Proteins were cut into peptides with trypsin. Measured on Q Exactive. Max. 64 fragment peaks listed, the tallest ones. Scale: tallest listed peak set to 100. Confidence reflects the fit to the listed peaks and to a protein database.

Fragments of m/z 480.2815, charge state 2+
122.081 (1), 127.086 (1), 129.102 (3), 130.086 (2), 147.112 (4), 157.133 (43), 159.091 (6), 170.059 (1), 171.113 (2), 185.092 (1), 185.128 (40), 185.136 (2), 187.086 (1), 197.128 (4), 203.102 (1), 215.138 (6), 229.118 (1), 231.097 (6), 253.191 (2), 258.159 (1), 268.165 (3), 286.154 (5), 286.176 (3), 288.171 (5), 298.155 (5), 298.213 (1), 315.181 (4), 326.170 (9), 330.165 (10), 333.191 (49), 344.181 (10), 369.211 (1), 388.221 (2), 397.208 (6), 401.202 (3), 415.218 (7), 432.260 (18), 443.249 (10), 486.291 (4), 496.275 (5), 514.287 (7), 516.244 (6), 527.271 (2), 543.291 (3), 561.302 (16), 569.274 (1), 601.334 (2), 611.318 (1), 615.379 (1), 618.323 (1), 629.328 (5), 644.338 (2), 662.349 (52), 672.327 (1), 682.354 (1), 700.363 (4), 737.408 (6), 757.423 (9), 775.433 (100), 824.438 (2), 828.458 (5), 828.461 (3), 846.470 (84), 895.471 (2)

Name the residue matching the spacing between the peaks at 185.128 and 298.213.
The observed gap, 113.085, agrees with the residue mass of leucine or isoleucine (L/I), 113.084.

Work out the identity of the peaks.
147.112: y1 +K, 333.191: y2 +W, 432.260: y3 +V, 561.302: y4 +E, 662.349: y5 +T, 775.433: y6 +L, 388.221: y6++, 846.470: y7 +A, 185.128: b2 +IA, 298.213: b3 +L, 129.102: y1-H2O, 130.086: y1-NH3, 315.181: y2-H2O, 543.291: y4-H2O, 644.338: y5-H2O, 757.423: y6-H2O, 828.461: y7-H2O, 157.133: a2, 197.128: int LT-H2O, 203.102: int TE-CO, 215.138: int LT, 229.118: int EV, 231.097: int TE, 258.159: int VW-CO, 268.165: int ALT-H2O, 286.154: int VW, 286.176: int ALT, 326.170: int LTE-H2O, 330.165: int TEV, 344.181: int LTE, 415.218: int ALTE, 443.249: int LTEV, 516.244: int TEVW, 159.091: immonium W

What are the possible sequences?
1) IALTEVWK | 0.99
Probably co-isolated: VAIEMASPLGWHK, 3+, precursor 480.25. Ions: 171.113: b2, 527.271: y4, 737.408: y6, 824.438: y7, 895.471: y8